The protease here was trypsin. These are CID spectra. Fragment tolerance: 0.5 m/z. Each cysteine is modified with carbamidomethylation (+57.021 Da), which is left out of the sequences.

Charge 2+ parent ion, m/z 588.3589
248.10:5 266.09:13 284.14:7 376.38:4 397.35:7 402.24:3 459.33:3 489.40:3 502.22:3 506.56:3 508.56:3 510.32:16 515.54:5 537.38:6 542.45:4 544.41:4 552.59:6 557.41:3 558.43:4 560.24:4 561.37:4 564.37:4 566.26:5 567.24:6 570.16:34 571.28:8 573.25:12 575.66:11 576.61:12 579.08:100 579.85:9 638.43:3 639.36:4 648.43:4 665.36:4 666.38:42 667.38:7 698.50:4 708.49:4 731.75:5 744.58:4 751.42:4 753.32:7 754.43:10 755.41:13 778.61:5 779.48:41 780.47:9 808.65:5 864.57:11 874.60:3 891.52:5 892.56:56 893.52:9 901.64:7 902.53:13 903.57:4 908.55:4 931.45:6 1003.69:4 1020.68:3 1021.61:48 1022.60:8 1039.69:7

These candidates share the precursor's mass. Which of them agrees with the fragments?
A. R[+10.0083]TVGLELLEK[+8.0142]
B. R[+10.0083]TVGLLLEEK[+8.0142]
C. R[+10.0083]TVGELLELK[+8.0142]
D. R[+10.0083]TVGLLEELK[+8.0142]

Answer: A
Matched b and y ions stand at 11 for A, 7 for B, 7 for C and 7 for D.

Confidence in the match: firm, 99%
Fragment matches: 284.14: y2+ | 397.35: y3+ | 510.32: y4+ | 639.36: y5+ | 908.55: y8+ | 537.38: b5+ | 666.38: b6+ | 779.48: b7+ | 892.56: b8+ | 1021.61: b9+ | 266.09: y2-H2O+ | 891.52: y8-NH3+ | 648.43: b6-H2O+ | 874.60: b8-H2O+ | 638.43: a6+ | 864.57: a8+ | 579.08: prec-H2O++ | 667.38: b6+ M+1 | 780.47: b7+ M+1 | 893.52: b8+ M+1 | 1022.60: b9+ M+1